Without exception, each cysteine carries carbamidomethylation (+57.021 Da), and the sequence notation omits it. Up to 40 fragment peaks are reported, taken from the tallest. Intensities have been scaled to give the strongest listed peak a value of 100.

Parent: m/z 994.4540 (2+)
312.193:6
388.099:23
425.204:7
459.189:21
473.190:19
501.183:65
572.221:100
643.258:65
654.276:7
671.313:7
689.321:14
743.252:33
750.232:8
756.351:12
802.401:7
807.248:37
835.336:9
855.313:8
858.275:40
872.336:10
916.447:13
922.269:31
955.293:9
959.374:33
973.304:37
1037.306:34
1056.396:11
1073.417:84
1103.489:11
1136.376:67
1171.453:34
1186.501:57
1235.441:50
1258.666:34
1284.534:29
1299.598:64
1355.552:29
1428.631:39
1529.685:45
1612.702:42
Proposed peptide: TPIM(+15.99)TELINSW(+31.99)NDYDK
Confidence: probable
Next best: none close
Molecular formula: C86H130N20O32S
Theoretical neutral mass: 1986.8881 Da
Mass error: +2.7 ppm
Share of listed intensity explained: 32%
Bonds covered: 10 of 15
Measured neutral mass: 1986.893 Da
Assigned peaks: 425.204 is y3 +YDK, 654.276 is y5 +ND, 872.336 is y6 +W(+31.99), 959.374 is y7 +S, 1073.417 is y8 +N, 1186.501 is y9 +I, 1299.598 is y10 +L, 1428.631 is y11 +E, 1529.685 is y12 +T, 312.193 is b3 +TPI, 689.321 is b6 +M(+15.99)TE, 802.401 is b7 +L, 855.313 is y6-NH3, 1056.396 is y8-NH3, 671.313 is b6-H2O

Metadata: Organisms in this study: Homo sapiens and Toxoplasma gondii RH. The peptides come from proteins digested with trypsin. Run on Q Exactive HF.